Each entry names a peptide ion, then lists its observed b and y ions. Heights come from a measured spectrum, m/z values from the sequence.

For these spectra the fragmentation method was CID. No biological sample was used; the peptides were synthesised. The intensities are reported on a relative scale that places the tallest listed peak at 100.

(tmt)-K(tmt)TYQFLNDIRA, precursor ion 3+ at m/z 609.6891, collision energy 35
359.240	25	y3
426.273	1	b3^2+
490.302	3	b4^2+
563.837	3	b5^2+
587.428	1	b1
620.379	3	b6^2+
677.400	2	b7^2+
734.914	100	b8^2+
791.456	1	b9^2+

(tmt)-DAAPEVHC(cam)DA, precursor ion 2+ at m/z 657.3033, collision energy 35
345.197	8	b1
365.113	14	y3
365.645	3	y6^2+
414.171	2	y7^2+
416.234	6	b2
475.251	35	b7^2+
485.208	5	y9^2+
487.271	27	b3
502.171	35	y4
555.266	57	b8^2+
584.324	4	b4
601.240	29	y5
612.779	100	b9^2+
713.367	61	b5
730.282	1	y6
812.435	78	b6
827.335	11	y7
898.372	2	y8
949.494	23	b7
969.409	4	y9

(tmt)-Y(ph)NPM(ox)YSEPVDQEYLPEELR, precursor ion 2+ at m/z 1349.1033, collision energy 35
417.246	2	y3
473.200	5	b1
587.243	13	b2
643.341	53	y5
684.296	3	b3
756.425	16	y6
831.331	5	b4
919.488	18	y7
994.394	10	b5
1048.531	10	y8
1055.985	2	y17^2+
1081.426	2	b6
1113.007	4	y18^2+
1176.589	100	y9
1210.469	26	b7
1291.616	37	y10
1307.522	3	b8
1390.685	1	y11
1406.590	8	b9
1487.738	65	y12
1521.617	49	b10
1616.780	11	y13
1649.676	4	b11
1703.812	13	y14
1778.718	6	b12
1866.876	9	y15
1941.781	9	b13

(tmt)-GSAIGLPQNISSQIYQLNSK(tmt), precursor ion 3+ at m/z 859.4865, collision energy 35
345.721	3	y4^2+
376.276	27	y1
409.750	1	y5^2+
445.261	7	b3
463.308	26	y2
491.282	4	y6^2+
547.824	1	y7^2+
558.345	19	b4
577.351	69	y3
615.366	6	b5
655.369	20	y9^2+
690.435	36	y4
698.885	4	y10^2+
728.450	100	b6
755.427	17	y11^2+
812.449	3	y12^2+
818.493	33	y5
825.503	1	b7
925.004	24	y14^2+
953.562	6	b8
981.557	51	y6
1067.605	4	b9
1094.641	9	y7
1102.118	40	y18^2+
1145.634	1	y19^2+
1180.689	20	b10
1222.699	1	y8
1267.721	4	b11
1309.731	3	y9
1354.753	3	b12
1396.763	7	y10
1482.811	3	b13
1595.895	4	b14
1758.959	1	b15

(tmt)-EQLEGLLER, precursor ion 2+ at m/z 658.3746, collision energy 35
304.162	6	y2
358.701	3	y6^2+
359.213	31	b1
415.243	2	y7^2+
417.246	5	y3
487.271	30	b2
530.330	7	y4
587.351	100	y5
600.355	22	b3
716.394	19	y6
729.398	83	b4
786.419	38	b5
829.478	23	y7
899.504	71	b6
957.536	40	y8
1012.588	46	b7
1141.630	80	b8

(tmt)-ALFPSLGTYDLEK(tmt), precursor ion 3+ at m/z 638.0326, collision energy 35
301.207	3	b1
309.705	2	y3^2+
376.276	90	y1
414.291	7	b2
448.750	8	y5^2+
499.274	15	y6^2+
505.318	100	y2
527.785	7	y7^2+
561.360	55	b3
584.327	8	y8^2+
618.402	43	y3
627.843	7	y9^2+
658.413	2	b4
676.369	5	y10^2+
733.429	42	y4
745.445	17	b5
749.903	2	y11^2+
806.445	6	y12^2+
858.529	24	b6
896.493	7	y5
915.550	5	b7
997.540	2	y6
1016.598	7	b8
1054.562	2	y7
1179.661	3	b9
1294.688	5	b10

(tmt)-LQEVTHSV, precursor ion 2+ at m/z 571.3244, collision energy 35
205.118	3	y2
342.177	12	y3
343.254	6	b1
443.225	10	y4
469.269	76	b6^2+
471.313	12	b2
512.785	100	b7^2+
542.293	13	y5
600.355	14	b3
671.336	2	y6
699.424	20	b4
799.394	3	y7
800.472	49	b5
937.530	5	b6

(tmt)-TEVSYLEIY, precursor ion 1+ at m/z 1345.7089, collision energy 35
460.260	8	b2
559.329	11	b3
646.361	13	b4
809.424	25	b5
922.508	38	b6
1051.551	100	b7
1164.635	88	b8

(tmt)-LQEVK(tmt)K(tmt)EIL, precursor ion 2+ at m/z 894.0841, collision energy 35
343.254	7	b1
471.313	7	b2
528.845	3	b5^2+
544.876	1	y5^2+
594.410	6	y6^2+
600.355	15	b3
658.931	3	y7^2+
699.424	7	b4
707.473	20	b6^2+
722.961	10	y8^2+
731.486	9	y4
771.995	100	b7^2+
828.537	92	b8^2+
1056.682	9	b5
1088.744	11	y5
1187.813	12	y6
1316.855	8	y7
1444.914	9	y8

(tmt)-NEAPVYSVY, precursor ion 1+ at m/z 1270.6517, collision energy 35
473.256	43	b2
544.293	88	b3
641.346	17	b4
727.366	8	y6
740.414	71	b5
798.403	3	y7
903.477	95	b6
990.509	88	b7
1089.578	100	b8

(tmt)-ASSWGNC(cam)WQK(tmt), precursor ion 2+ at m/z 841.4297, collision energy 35
301.207	21	b1
376.276	55	y1
388.239	25	b2
475.271	37	b3
504.334	32	y2
604.298	2	y7^2+
661.351	27	b4
690.414	42	y3
691.330	11	y9^2+
718.372	27	b5
832.415	80	b6
850.444	28	y4
964.487	43	y5
992.446	30	b7
1021.509	100	y6
1178.525	26	b8
1207.588	42	y7
1294.620	29	y8
1306.584	43	b9
1381.652	47	y9

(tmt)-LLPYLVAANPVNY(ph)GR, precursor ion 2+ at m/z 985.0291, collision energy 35
343.254	30	b1
450.192	1	y7^2+
456.338	65	b2
475.170	9	y3
553.391	3	b3
570.763	6	y10^2+
589.213	6	y4
627.306	9	y11^2+
688.281	9	y5
708.837	4	y12^2+
716.454	19	b4
757.364	5	y13^2+
785.334	47	y6
813.906	8	y14^2+
829.539	45	b5
899.377	41	y7
928.607	53	b6
970.414	31	y8
999.644	17	b7
1041.451	32	y9
1070.681	21	b8
1140.520	30	y10
1184.724	35	b9
1253.604	17	y11
1281.777	3	b10
1380.845	7	b11
1416.667	13	y12
1494.888	5	b12
1513.720	100	y13
1626.804	8	y14
1737.918	2	b13
1794.939	7	b14

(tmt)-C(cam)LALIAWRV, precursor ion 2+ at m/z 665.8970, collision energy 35
390.201	25	b1
503.285	15	b2
531.304	20	y4
574.322	25	b3
607.357	100	b8^2+
644.388	30	y5
687.406	40	b4
757.472	15	y6
800.490	35	b5
828.509	25	y7
871.527	45	b6
941.593	30	y8
1057.607	5	b7

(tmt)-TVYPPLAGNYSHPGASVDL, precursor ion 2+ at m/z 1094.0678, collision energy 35
331.218	6	b1
346.197	2	y3
430.286	19	b2
504.266	1	y5
561.288	1	y6
580.273	1	y11^2+
593.350	57	b3
644.302	4	y13^2+
658.341	61	y7
690.402	4	b4
700.844	5	y14^2+
749.370	4	y15^2+
765.401	15	b12^2+
787.455	3	b5
795.400	6	y8
797.897	11	y16^2+
813.927	4	b13^2+
842.438	15	b14^2+
877.957	22	b15^2+
879.428	6	y17^2+
882.432	9	y9
900.539	17	b6
921.473	25	b16^2+
928.963	10	y18^2+
971.007	20	b17^2+
971.576	36	b7
1028.598	100	b8
1045.495	11	y10
1142.641	10	b9
1159.538	6	y11
1216.559	10	y12
1287.596	9	y13
1305.704	12	b10
1392.736	19	b11
1400.680	2	y14
1497.733	8	y15
1529.795	75	b12
1594.786	60	y16
1626.848	2	b13
1757.849	14	y17
1841.938	4	b16
1856.918	2	y18